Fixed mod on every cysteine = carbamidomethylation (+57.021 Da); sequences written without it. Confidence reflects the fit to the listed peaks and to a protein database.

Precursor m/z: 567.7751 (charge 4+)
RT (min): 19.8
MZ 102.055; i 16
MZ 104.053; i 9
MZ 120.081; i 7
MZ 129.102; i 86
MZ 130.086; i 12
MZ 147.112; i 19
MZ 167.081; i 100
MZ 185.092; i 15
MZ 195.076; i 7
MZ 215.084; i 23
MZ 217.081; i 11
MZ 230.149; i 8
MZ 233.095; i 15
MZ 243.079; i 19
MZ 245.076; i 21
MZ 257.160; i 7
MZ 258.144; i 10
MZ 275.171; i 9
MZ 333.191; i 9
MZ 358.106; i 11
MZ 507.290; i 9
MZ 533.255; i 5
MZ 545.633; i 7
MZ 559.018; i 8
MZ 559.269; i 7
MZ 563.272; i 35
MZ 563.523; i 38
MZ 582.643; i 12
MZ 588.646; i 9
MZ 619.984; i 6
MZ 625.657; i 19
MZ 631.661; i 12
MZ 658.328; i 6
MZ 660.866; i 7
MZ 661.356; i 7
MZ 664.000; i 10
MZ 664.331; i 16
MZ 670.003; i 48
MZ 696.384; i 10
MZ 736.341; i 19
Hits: {"EMDEEDKAFKQKQKEEQK": 0.99}
Mass error: -1.2 ppm
Source protein: Translation machinery-associated protein 7 (TMA7, Q9Y2S6)
Position in protein: 21-38
Organism: Homo sapiens
Observed mass: 2267.071 Da
Stretches of unproven order: E1-M2, F9-Q13
What each peak is: a1 = 102.06, immonium M = 104.05, immonium F = 120.08, y1-H2O = 129.10, y1-NH3 = 130.09, y1 = 147.11, internal DE-CO = 217.08, a2 = 233.10, b2-H2O = 243.08, internal DE = 245.08, y2-H2O = 257.16, y2-NH3 = 258.14, y2 = 275.17, b3-H2O = 358.11, y12+++ = 507.29, y4 = 533.26, y13+++ = 545.63, precursor-H2O++++ = 563.27, precursor-NH3++++ = 563.52, y14+++ = 588.65, y15+++ = 631.66, y10++ = 660.87, y5 = 661.36, y16+++ = 670.00, y11++ = 696.38

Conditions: The sample was sourced from Homo sapiens. Experimental condition: method: strong cation exchange fractionation; extract: strong cation exchange peptide fraction; fraction: SCX fraction 5. The proteins were cleaved with trypsin. Fragmentation type: HCD.